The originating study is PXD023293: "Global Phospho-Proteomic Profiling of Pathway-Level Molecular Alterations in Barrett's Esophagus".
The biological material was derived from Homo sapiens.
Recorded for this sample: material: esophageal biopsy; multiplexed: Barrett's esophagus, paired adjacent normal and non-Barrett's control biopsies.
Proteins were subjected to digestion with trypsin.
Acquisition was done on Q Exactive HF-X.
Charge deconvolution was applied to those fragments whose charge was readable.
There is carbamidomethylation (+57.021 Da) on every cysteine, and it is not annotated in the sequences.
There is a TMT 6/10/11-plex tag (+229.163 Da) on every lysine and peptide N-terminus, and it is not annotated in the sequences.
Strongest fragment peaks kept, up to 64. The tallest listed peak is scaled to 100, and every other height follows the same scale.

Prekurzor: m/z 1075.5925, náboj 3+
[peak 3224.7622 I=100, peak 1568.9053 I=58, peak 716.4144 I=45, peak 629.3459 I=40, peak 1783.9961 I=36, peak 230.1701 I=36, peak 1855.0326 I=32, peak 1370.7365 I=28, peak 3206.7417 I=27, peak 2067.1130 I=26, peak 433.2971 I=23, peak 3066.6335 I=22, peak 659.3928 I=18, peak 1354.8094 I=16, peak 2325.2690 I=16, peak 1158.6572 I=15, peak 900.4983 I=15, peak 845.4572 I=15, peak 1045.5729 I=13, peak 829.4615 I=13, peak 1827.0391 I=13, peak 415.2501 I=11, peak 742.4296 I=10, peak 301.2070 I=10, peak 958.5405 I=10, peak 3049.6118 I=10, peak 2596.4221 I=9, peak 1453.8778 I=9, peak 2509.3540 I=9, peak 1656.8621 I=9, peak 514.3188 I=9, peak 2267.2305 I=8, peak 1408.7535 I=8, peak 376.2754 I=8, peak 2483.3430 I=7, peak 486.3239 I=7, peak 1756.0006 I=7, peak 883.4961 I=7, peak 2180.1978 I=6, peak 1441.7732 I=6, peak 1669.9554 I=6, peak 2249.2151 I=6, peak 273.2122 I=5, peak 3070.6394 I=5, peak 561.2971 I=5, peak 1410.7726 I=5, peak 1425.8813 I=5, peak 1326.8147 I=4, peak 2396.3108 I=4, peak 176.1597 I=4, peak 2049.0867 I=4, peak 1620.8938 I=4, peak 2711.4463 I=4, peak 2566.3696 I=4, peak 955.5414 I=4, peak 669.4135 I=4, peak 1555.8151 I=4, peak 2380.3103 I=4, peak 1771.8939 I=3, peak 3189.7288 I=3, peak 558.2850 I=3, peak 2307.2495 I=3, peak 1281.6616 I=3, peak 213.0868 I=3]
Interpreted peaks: 376.28 -> y1, 433.30 -> y2, 659.39 -> y4, 716.41 -> y5, 845.46 -> y6, 958.54 -> y7, 1045.57 -> y8, 1158.66 -> y9, 1370.74 -> y11, 1441.77 -> y12, 1555.82 -> y13, 1656.86 -> y14, 1771.89 -> y15, 2325.27 -> y18, 2396.31 -> y19, 2483.34 -> y20, 2596.42 -> y21, 2711.45 -> y22, 301.21 -> b1, 415.25 -> b2, 514.32 -> b3, 629.35 -> b4, 742.43 -> b5, 829.46 -> b6, 900.50 -> b7, 1354.81 -> b9, 1453.88 -> b10, 1568.91 -> b11, 1669.96 -> b12, 1784.00 -> b13, 1855.03 -> b14, 2067.11 -> b16, 2180.20 -> b17, 2267.23 -> b18, 2380.31 -> b19, 2509.35 -> b20, 2566.37 -> b21, 2307.25 -> y18-H2O, 883.50 -> b13-H2O++, 2049.09 -> b16-H2O, 2249.22 -> b18-H2O, 273.21 -> a1, 486.32 -> a3, 1326.81 -> a9, 1425.88 -> a10, 1756.00 -> a13, 1827.04 -> a14, 3224.76 -> parent, 213.09 -> int PD, 669.41 -> int PKVD, 230.17 -> whole tag
Ranking:
1) ANVDISAPKVDTNAPDLSLEGPEGK [99%]
PTMs: only the fixed ones | Matched intensity: 88% | Backbone bonds with an ion: 21 of 24 | Neutral mass: 3223.756 Da